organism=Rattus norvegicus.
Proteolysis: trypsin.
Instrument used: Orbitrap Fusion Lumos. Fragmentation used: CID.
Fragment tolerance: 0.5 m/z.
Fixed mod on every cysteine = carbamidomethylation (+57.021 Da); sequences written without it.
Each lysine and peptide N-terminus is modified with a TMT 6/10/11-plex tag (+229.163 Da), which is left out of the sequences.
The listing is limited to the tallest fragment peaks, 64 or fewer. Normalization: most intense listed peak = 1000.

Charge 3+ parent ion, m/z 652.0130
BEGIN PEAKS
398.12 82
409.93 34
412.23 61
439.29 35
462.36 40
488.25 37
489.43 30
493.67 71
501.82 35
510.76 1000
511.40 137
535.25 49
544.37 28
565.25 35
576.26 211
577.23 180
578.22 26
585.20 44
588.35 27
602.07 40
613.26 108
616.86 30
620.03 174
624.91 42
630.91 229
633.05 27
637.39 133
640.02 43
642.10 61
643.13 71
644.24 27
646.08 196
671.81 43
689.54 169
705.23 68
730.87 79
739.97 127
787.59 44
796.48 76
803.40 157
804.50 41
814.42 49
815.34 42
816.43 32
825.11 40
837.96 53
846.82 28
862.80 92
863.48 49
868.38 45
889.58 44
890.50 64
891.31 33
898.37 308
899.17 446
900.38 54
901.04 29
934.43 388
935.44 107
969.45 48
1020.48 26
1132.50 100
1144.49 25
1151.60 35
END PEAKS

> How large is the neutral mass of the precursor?
The neutral mass is 1953.017 Da, from (m/z − 1.00728) × 3.

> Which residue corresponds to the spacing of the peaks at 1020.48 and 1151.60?
The step is 131.12; methionine (M) has residue mass 131.04 and matches it.

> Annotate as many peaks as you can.
803.40 (y7) | 934.43 (y8) | 1020.48 (b6) | 510.76 (b6++) | 1151.60 (b7) | 576.26 (b7++) | 624.91 (b8++) | 689.54 (b9++) | 739.97 (b10++) | 796.48 (b11++) | 890.50 (b13++) | 646.08 (precursor-H2O+++) | 804.50 (y7 isotope) | 935.44 (y8 isotope)

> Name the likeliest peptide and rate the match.
#1 GKSSSDMPETITSR	firm